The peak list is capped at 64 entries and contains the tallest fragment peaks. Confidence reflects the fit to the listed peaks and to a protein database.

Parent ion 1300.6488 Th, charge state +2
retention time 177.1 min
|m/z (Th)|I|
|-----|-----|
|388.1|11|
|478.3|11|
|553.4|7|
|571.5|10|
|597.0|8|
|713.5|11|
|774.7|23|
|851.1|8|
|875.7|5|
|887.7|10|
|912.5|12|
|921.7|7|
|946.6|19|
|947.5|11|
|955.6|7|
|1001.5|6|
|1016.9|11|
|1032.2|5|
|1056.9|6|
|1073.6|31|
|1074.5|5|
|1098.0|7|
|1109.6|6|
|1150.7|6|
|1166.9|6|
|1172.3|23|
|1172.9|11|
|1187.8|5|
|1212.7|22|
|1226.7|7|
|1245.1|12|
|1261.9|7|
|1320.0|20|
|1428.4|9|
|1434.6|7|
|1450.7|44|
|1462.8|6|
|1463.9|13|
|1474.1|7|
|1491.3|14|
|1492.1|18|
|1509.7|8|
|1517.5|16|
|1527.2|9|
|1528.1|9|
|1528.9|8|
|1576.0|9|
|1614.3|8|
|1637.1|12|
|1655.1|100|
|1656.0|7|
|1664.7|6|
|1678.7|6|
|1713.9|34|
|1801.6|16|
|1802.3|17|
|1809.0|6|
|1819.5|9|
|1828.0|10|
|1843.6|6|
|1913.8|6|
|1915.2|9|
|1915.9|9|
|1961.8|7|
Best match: ASDSPIDLFYGDFVGEISEAVIQK
Estimated probability: 99%
Mods: none | Molecular formula: C118H178N26O40 | Theoretical neutral mass: 2599.2694 Da | Precursor error: +5.3 ppm | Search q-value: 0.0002 | Species: Bos taurus | Measured neutral mass: 2599.283 Da
Annotated peaks:
ion	m/z
y7	774.7
y8	887.7
y9	1016.9
y10	1073.6
y11	1172.9
y12	1320.0
y14	1492.1
y15	1655.1
y16	1802.3
y17	1915.2
b6	571.5
b9	946.6
b10	1109.6
b11	1166.9
b14	1528.1
b16	1713.9
y10-NH3	1056.9
y14-H2O	1474.1
y15-H2O	1637.1
b6-H2O	553.4
b14-H2O	1509.7
b17-H2O	1809.0
b9 iso1	947.5
y10 iso1	1074.5
y15 iso1	1656.0

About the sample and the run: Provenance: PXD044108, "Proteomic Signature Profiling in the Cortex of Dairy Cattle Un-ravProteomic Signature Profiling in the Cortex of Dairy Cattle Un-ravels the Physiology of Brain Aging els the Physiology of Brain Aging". The sample was taken from Bos taurus. The proteins were cleaved with trypsin. Instrument used: LTQ Orbitrap. Fragmentation used: CID. Fragment m/z values are accurate only to about 0.5.